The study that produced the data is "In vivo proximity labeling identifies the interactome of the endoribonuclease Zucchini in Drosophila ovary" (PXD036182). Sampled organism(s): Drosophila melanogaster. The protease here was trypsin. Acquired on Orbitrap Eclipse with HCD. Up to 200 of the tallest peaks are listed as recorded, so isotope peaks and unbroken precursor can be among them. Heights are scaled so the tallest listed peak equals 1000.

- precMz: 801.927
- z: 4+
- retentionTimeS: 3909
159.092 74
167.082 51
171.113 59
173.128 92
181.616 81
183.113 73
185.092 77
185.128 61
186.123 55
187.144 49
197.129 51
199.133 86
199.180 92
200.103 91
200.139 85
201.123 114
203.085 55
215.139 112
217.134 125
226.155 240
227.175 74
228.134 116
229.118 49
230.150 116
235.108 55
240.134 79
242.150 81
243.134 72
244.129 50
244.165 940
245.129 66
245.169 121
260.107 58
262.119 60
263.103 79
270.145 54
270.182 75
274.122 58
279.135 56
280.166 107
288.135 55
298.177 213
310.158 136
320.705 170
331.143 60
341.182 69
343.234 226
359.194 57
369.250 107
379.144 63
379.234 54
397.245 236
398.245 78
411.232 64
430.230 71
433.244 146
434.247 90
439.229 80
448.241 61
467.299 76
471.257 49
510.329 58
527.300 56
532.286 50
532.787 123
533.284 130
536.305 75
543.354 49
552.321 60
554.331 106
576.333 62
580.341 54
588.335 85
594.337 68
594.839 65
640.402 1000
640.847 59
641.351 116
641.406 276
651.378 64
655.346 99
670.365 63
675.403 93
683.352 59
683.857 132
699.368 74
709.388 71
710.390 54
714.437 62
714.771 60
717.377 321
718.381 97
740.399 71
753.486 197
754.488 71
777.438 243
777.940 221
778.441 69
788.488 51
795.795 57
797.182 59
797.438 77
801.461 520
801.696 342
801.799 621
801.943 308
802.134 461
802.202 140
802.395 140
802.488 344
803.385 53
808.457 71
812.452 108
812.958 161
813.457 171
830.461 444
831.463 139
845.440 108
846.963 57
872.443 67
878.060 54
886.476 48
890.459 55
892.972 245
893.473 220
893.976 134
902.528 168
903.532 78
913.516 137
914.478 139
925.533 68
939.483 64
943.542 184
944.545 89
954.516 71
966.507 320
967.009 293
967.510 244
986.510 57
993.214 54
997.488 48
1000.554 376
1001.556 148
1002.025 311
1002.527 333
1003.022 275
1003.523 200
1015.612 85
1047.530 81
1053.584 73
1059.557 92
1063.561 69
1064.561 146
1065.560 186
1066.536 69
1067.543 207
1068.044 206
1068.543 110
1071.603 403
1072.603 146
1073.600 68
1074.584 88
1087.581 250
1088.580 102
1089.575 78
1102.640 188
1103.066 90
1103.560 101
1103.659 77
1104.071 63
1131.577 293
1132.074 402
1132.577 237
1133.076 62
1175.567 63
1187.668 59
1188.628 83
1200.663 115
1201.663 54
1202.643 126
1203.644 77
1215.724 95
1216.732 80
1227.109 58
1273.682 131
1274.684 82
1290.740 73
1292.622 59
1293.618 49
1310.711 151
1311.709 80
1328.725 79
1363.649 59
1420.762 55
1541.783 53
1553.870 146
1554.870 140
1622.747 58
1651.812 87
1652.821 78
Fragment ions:
y2	244.165
y3	343.234
y5	543.354
y6	640.402
y6^2	320.705
y7	753.486
y8	913.516
y10	1087.581
y11	1200.663
y12	1328.725
y14	1553.870
y14^2	777.438
y15^2	812.958
y16^2	892.972
y17^2	966.507
y18^2	1002.025
y19^2	1067.543
y21^2	1131.577
b2	230.150
b6	588.335
b7	717.377
b7^2	359.194
b8	830.461
b9	943.542
b11	1071.603
b11^2	536.305
b12	1202.643
b13	1273.682
b14	1420.762
b16	1651.812
b20^2	1059.557
b21^2	1103.066
y2-18	226.155
y12-18	1310.711
b5-18	471.257
b7-18	699.368
b8-18	812.452
b9-18	925.533
b11-18	1053.584
b11-18^2	527.300
PS-18 internal	167.082
LG internal	171.113
LS-28 internal	173.128
LS-18 internal	183.113
PS internal	185.092
VP internal	197.129
LL-28 internal	199.180
LS internal	201.123
AM internal	203.085
EL-28 internal	215.139
LL internal	227.175
VE internal	229.118
QL internal	242.150
EL internal	243.134
GAM internal	260.107
C[+57.0215]L internal	274.122
LPS-18 internal	280.166
LPS internal	298.177
GAMA internal	331.143
AFC[+57.0215] internal	379.144
PSIV internal	397.245
PKQL internal	467.299
PKQLS internal	554.331
y2 isotope	245.169
PSIV internal isotope	398.245
y6 isotope	641.406
b7 isotope	718.381
y7 isotope	754.488
y14^2 isotope	777.940
y14^2 2nd isotope	778.441
y15^2 isotope	813.457
b8 isotope	831.463
y16^2 isotope	893.473
y16^2 2nd isotope	893.976
b9 isotope	944.545
y17^2 isotope	967.009
y17^2 2nd isotope	967.510
y18^2 isotope	1002.527
y18^2 2nd isotope	1003.022
y18^2 3rd isotope	1003.523
y19^2 isotope	1068.044
y19^2 2nd isotope	1068.543
b11 isotope	1072.603
b11 2nd isotope	1073.600
y10 isotope	1088.580
y10 2nd isotope	1089.575
b21^2 isotope	1103.560
b21^2 2nd isotope	1104.071
y21^2 isotope	1132.074
y21^2 2nd isotope	1132.577
y21^2 3rd isotope	1133.076
y11 isotope	1201.663
b12 isotope	1203.644
b13 isotope	1274.684
y12-18 isotope	1311.709
y14 isotope	1554.870
b16 isotope	1652.821
Best hit: TKTASVELLGAMAFC[+57.0215]APKQLSSC[+57.0215]LPSIVPK, probability 99%
Mods: carbamidomethylation on C15 and carbamidomethylation on C23
Calculated mass: 3203.6756 Da
Intensity explained: 59%
Protein's organism: Drosophila melanogaster
Neutral mass: 3203.679 Da
Residues the ladder does not order: T1-K2, T3-V6, G10-A11, P17-K18, S26-I27, P29-K30